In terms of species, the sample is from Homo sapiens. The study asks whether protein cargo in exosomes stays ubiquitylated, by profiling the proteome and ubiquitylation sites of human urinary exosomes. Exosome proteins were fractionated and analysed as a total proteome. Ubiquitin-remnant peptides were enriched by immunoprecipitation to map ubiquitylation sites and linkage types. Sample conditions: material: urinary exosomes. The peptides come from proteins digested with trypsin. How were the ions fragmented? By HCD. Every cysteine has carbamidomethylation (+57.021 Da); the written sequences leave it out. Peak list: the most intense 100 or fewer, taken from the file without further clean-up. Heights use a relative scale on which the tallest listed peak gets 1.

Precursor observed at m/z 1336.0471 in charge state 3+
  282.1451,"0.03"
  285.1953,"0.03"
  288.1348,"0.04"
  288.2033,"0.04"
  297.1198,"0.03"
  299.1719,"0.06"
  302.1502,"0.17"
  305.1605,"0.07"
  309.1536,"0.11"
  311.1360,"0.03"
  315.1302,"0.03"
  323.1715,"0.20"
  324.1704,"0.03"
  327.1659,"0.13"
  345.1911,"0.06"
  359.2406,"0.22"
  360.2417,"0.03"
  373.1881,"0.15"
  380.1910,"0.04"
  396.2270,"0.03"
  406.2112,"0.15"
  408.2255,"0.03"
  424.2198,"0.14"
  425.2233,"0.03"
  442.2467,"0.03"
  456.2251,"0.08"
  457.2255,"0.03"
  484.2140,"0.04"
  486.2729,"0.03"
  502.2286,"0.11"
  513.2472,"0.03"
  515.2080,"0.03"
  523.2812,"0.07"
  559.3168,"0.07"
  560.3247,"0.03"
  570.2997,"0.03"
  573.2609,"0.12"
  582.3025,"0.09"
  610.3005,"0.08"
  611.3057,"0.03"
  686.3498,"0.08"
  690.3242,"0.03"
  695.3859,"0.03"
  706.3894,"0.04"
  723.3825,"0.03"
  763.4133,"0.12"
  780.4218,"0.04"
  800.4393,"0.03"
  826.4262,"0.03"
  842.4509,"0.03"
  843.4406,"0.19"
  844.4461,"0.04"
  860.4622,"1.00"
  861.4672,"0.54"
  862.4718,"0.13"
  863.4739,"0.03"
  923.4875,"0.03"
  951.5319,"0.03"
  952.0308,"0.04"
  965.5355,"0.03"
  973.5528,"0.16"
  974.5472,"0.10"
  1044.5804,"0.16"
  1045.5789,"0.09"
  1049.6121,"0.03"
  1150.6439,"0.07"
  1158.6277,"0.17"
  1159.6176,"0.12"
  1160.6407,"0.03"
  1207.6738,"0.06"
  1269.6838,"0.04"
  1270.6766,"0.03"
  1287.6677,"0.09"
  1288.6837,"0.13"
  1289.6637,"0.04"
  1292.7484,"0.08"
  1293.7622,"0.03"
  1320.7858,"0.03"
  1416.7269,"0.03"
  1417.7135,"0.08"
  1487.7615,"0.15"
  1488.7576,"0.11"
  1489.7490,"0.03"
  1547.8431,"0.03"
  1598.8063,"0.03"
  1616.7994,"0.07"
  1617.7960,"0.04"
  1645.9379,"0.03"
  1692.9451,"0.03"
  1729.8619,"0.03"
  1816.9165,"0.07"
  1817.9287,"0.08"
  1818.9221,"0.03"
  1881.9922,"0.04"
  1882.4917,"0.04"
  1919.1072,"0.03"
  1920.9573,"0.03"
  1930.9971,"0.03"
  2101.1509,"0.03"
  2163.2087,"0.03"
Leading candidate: FPPQTWLSALRPSGPALSGLLSLEAEENALPGFAEALR [strong]
Elemental formula: C183H285N47O54
Theoretical neutral mass: 4005.1000 Da
Precursor mass error: +4.9 ppm
Bond coverage: 15 of 37
Source protein: Phosphopantothenate--cysteine ligase (PPCS, Q9HAB8)
Residues: 96-133
Taxon: Homo sapiens
Precursor neutral mass: 4005.119 Da
Order taken from the database: F1-L21, A34-E35, L37-R38
Peak identities:
m/z 288.2033: y(2)
m/z 359.2406: y(3)
m/z 559.3168: y(5)
m/z 706.3894: y(6)
m/z 763.4133: y(7)
m/z 860.4622: y(8)
m/z 973.5528: y(9)
m/z 1044.5804: y(10)
m/z 1158.6277: y(11)
m/z 1287.6677: y(12)
m/z 1416.7269: y(13)
m/z 1487.7615: y(14)
m/z 1616.7994: y(15)
m/z 1729.8619: y(16)
m/z 1816.9165: y(17)
m/z 345.1911: y(6)-NH3^2
m/z 842.4509: y(8)-H2O
m/z 843.4406: y(8)-NH3
m/z 1269.6838: y(12)-H2O
m/z 1598.8063: y(15)-H2O
m/z 324.1704: b(3)-H2O
m/z 288.1348: int(TW)
m/z 297.1198: int(ENA-H2O)
m/z 299.1719: int(NAL)
m/z 302.1502: int(PGF)
m/z 309.1536: int(PQT-H2O)
m/z 315.1302: int(ENA)
m/z 323.1715: int(PPQ)
m/z 327.1659: int(PQT)
m/z 373.1881: int(PGFA)
m/z 396.2270: int(NALP)
m/z 424.2198: int(PPQT)
m/z 502.2286: int(PGFAE)
m/z 513.2472: int(PQTW)
m/z 610.3005: int(PPQTW)
m/z 723.3825: int(PPQTWL)
m/z 360.2417: y(3) 13C
m/z 425.2233: int(PPQT) 13C
m/z 560.3247: y(5) 13C
m/z 611.3057: int(PPQTW) 13C
m/z 844.4461: y(8)-NH3 13C
m/z 861.4672: y(8) 13C
m/z 862.4718: y(8) 13C2
m/z 863.4739: y(8) 13C3
m/z 1045.5789: y(10) 13C
m/z 1270.6766: y(12)-H2O 13C
m/z 1488.7576: y(14) 13C
m/z 1489.7490: y(14) 13C2
m/z 1617.7960: y(15) 13C
m/z 1817.9287: y(17) 13C
m/z 1818.9221: y(17) 13C2